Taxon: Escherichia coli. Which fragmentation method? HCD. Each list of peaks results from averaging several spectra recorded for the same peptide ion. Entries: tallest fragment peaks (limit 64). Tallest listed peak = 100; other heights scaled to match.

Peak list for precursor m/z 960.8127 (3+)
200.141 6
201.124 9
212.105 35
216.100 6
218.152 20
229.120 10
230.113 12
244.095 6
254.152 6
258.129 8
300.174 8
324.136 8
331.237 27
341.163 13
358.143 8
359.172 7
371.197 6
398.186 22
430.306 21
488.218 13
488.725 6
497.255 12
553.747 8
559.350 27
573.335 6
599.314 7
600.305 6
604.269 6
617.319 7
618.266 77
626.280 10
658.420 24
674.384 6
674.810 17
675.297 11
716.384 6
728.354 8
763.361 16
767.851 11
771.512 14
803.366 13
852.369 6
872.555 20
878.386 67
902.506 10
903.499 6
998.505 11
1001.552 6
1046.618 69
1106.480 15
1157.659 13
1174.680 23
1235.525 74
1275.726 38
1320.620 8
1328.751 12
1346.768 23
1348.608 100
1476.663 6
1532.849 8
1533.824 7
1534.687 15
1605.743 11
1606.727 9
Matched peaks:
ion	m/z
y2	218.152
y3	331.237
y4	430.306
y5	559.350
y6	658.420
y7	771.512
y8	872.555
y10	1046.618
y11	1174.680
y12	1275.726
y13	1346.768
y14	1532.849
b2	212.105
b3	398.186
b4	497.255
b6	763.361
b7	878.386
b8++	488.218
b9	1106.480
b9++	553.747
b10	1235.525
b10++	618.266
b11	1348.608
b11++	674.810
b12	1534.687
b12++	767.851
b13	1605.743
b13++	803.366
y2-H2O	200.141
y2-NH3	201.124
y11-NH3	1157.659
y13-H2O	1328.751
a11	1320.620
int. QS	216.100
int. VE	229.120
int. TQ	230.113
int. WA	258.129
int. IW	300.174
int. WAT-H2O	341.163
int. PME	358.143
int. WAT	359.172
int. PMEIWA	728.354
b8++ 13C	488.725
b13 13C	1606.727
Sequences that fit:
#1 [+57.0215]-PGWVEHDPMEIWATQSSTLVEVLAK, high, 98%
Calculated mass: 2879.4164 Da
Intensity explained: 87%
Cleavages seen: 20 of 24
Protein's organism: Escherichia coli
Order not shown by the fragments: P1-G2, E5-H6, A24-K25